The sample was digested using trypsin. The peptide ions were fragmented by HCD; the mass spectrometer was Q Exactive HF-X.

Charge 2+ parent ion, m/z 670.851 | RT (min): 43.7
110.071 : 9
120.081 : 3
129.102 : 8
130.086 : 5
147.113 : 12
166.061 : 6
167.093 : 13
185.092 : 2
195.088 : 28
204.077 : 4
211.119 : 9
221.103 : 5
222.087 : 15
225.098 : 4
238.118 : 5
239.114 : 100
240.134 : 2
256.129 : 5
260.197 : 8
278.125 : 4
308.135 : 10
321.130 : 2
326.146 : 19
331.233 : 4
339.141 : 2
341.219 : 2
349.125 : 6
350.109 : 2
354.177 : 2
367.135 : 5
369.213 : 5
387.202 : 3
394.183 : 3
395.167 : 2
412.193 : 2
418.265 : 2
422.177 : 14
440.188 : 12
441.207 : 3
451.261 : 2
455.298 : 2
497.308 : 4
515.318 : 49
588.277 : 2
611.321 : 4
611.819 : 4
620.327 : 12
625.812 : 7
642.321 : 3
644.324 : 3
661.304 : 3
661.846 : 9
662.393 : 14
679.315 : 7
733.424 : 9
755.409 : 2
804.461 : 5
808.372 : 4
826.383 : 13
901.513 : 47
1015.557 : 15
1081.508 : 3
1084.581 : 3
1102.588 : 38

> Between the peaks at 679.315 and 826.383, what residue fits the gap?
The spacing of 147.068 matches phenylalanine (F), whose residue mass is 147.068.

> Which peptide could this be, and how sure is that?
THSNPAAFPSALK (prob. 0.99)

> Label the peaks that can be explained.
239.11 -> b2, 515.32 -> y5, 901.51 -> y9, 1102.59 -> y11, 326.15 -> b3, 1015.56 -> y10, 662.39 -> y6, 422.18 -> b4-H2O, 826.38 -> b8, 440.19 -> b4, 147.11 -> y1, 620.33 -> y12^2+, 308.14 -> b3-H2O, 211.12 -> a2, 661.85 -> prec-H2O^2+, 733.42 -> y7, 110.07 -> imm(H), 129.10 -> y1-H2O, 260.20 -> y2, 679.32 -> b7, 369.21 -> int PSAL, 221.10 -> b2-H2O, 804.46 -> y8, 130.09 -> y1-NH3, 256.13 -> int PSA, 238.12 -> int PSA-H2O, 331.23 -> y3, 808.37 -> b8-H2O, 497.31 -> y5-H2O, 225.10 -> int HS, 611.82 -> y12-NH3^2+, 611.32 -> y12-H2O^2+, 1084.58 -> y11-H2O, 1081.51 -> b11, 387.20 -> int PAAF, 661.30 -> b7-H2O, 120.08 -> imm(F), 354.18 -> int NPAA, 418.27 -> y4, 321.13 -> int HSN-H2O, 412.19 -> a4, 185.09 -> int PS, 339.14 -> int HSN, 240.13 -> int PAA, 451.26 -> y9^2+

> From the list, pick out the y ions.
y1, y2, y3, y4, y5, y6, y7, y8, y9, y10, y11 and y12.

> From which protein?
DNA-directed RNA polymerase subunit (A0A0F7SFB2), residues 55 to 67.

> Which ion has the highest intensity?
The identity of the m/z 239.114 peak is b2: the first 2 residues (TH), charge 1+.